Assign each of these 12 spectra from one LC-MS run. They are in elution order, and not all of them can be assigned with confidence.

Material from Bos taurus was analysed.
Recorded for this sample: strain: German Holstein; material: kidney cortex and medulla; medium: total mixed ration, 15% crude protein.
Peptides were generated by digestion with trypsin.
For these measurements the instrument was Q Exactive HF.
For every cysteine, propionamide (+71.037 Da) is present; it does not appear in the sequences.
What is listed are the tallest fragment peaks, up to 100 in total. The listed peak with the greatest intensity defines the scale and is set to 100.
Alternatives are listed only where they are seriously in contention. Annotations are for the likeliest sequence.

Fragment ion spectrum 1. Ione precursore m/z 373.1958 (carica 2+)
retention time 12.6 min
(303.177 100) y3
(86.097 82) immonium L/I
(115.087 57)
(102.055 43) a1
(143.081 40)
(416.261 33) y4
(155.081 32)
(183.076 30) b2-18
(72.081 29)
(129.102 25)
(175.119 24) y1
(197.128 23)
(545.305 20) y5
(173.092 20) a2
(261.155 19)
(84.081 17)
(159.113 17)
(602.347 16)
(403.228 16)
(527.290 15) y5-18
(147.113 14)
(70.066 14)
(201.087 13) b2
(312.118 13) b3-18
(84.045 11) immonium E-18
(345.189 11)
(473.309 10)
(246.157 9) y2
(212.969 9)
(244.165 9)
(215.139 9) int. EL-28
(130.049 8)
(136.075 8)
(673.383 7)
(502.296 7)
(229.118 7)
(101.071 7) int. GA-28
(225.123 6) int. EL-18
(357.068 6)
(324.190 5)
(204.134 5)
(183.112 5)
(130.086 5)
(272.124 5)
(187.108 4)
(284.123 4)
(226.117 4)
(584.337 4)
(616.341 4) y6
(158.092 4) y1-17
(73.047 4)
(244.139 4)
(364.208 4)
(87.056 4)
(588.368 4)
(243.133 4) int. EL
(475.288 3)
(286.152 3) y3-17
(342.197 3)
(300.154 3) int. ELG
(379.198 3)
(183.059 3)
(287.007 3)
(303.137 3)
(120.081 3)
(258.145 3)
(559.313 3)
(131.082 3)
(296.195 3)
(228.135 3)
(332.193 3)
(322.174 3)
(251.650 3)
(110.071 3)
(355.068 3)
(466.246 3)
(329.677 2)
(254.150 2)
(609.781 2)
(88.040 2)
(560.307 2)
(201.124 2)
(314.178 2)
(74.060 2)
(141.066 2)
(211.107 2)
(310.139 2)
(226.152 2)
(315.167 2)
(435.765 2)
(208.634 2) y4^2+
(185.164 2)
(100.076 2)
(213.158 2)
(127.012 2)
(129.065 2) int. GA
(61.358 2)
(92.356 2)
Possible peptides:
- EAELGAR [95%]
Modified residues: none | Error: +0.6 ppm | Backbone bonds with an ion: 6 of 6 | Species: Bos taurus | Order taken from the database: none

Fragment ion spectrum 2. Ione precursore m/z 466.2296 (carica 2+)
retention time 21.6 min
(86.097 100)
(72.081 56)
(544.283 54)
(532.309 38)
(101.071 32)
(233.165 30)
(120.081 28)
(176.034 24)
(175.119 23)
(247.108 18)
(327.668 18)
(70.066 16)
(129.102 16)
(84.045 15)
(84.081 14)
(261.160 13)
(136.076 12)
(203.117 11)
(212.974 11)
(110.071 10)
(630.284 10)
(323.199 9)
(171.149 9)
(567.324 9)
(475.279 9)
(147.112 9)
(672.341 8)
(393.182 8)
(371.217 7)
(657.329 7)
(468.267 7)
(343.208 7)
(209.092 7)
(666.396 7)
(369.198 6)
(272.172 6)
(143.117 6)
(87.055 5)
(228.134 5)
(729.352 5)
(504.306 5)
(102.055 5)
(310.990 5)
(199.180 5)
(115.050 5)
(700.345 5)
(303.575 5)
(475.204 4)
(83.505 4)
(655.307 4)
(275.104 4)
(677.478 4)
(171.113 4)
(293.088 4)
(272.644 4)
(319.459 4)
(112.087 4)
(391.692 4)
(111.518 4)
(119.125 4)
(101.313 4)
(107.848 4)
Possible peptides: unidentified

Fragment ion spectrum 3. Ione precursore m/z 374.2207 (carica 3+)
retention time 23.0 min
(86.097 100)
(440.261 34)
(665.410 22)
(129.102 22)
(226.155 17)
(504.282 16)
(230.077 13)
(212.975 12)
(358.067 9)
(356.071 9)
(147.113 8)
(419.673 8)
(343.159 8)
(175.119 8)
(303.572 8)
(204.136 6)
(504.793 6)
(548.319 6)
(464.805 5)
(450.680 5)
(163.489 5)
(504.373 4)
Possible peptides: no confident match

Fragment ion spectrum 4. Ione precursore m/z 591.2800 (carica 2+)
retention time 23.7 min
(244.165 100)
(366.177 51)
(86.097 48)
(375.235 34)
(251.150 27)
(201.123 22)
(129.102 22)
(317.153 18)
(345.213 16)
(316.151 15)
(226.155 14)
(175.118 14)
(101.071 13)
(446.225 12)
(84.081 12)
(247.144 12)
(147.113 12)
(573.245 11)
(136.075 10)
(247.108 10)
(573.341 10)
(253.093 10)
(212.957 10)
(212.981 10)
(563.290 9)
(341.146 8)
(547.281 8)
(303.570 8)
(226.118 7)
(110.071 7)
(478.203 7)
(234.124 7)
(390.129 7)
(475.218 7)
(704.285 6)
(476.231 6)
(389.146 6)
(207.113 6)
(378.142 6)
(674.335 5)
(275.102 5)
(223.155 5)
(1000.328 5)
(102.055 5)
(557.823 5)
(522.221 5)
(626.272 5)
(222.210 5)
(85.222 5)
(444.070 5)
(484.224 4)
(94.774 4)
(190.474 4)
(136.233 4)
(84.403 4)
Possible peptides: no peptide assigned

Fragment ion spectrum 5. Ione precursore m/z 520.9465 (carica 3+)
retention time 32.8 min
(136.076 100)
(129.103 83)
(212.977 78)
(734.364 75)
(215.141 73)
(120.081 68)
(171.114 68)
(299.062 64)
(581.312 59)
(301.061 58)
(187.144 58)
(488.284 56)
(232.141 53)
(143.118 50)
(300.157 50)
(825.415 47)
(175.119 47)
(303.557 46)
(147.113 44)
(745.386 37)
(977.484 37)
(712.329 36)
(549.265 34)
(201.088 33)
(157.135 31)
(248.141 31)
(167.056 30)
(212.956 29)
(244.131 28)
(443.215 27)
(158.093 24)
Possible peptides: none found

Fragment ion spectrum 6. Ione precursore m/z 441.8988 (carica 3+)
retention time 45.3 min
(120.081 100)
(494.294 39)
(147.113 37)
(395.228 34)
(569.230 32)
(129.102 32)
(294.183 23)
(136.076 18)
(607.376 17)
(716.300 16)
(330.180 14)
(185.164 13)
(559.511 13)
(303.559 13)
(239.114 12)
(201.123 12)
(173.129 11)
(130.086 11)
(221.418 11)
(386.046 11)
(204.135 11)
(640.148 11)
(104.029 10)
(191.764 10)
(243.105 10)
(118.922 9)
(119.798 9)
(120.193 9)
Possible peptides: unknown

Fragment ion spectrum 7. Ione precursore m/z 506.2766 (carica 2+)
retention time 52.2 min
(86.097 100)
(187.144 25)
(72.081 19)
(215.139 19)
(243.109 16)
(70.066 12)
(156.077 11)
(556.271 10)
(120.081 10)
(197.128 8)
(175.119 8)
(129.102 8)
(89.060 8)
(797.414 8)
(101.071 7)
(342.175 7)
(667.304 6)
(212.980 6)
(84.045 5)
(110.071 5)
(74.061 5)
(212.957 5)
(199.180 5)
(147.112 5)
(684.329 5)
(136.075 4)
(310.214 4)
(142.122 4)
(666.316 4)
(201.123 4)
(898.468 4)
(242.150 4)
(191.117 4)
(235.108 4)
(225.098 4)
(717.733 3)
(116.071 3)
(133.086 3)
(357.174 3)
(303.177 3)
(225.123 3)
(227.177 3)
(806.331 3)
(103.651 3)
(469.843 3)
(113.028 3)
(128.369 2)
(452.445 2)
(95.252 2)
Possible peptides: not identified

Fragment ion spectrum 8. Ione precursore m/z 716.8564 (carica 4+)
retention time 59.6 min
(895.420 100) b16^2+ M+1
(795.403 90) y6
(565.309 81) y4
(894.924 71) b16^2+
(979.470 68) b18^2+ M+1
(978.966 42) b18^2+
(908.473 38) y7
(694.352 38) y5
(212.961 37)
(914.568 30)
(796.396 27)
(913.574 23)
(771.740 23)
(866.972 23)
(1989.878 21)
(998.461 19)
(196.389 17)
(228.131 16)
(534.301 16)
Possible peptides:
- KGSIYSLNEGYAKDFDPALTEYVQR [60%]

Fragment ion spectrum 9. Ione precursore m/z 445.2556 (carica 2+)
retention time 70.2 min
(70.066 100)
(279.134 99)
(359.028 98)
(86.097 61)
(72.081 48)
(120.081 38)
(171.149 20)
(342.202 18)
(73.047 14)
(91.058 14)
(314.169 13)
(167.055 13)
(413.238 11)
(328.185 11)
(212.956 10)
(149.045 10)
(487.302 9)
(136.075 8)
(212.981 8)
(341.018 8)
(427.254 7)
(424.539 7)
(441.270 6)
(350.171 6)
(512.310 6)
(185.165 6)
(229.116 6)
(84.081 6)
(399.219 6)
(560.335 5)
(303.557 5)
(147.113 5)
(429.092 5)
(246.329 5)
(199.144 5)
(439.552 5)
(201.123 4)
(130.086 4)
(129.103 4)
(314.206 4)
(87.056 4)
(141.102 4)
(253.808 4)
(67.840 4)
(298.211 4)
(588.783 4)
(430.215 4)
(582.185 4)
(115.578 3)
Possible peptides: not identified

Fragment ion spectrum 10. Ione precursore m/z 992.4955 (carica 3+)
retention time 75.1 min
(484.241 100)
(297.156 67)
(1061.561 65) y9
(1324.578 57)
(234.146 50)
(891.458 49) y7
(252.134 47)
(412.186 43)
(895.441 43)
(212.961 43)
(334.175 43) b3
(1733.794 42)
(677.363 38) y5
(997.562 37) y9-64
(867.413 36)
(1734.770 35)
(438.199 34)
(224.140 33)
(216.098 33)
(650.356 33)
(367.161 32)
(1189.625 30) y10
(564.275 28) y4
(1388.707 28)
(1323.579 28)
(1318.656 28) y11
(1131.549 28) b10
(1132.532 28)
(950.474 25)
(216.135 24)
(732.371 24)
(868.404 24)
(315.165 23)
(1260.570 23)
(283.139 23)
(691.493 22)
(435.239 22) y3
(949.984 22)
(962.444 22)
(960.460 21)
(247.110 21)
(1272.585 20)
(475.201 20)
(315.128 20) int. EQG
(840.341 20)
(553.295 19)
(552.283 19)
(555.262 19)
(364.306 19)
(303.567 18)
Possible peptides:
- YGLVM[+15.9949]TEAHLPSQTLEQGLDVLEIM[+15.9949]R [90%]
Modified residues: oxidation on M5 and oxidation on M25 | Error: -4.5 ppm | Backbone bonds with an ion: 9 of 25 | Species: Bos taurus | Order taken from the database: Y1-L3, V4-L10, P11-L15, G18-L19, D20-V21, I24-R26

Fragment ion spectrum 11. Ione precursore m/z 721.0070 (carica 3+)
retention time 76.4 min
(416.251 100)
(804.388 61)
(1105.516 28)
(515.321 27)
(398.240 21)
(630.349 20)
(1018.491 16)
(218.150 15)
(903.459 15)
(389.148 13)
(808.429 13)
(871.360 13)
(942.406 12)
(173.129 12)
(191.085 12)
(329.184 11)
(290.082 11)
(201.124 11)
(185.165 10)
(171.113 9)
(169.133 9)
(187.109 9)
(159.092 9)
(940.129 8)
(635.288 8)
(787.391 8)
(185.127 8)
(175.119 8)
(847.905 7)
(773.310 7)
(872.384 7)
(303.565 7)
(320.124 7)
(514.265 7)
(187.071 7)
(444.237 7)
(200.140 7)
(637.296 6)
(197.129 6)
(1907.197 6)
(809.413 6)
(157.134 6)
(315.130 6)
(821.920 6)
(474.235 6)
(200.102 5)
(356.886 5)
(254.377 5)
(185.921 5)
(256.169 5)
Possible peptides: unknown

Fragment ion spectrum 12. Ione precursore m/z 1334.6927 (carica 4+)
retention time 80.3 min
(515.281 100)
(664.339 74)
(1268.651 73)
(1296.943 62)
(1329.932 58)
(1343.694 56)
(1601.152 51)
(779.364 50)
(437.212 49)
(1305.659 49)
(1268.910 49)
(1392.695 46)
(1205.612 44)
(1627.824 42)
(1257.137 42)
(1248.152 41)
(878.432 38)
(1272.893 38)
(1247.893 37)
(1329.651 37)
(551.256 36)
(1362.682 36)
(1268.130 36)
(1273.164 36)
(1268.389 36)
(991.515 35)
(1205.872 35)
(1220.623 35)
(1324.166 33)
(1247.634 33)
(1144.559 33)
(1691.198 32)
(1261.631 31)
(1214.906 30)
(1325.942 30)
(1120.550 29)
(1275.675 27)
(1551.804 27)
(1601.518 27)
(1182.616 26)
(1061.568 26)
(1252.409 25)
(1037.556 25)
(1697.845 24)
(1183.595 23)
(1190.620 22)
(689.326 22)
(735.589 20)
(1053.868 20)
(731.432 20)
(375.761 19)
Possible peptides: no peptide assigned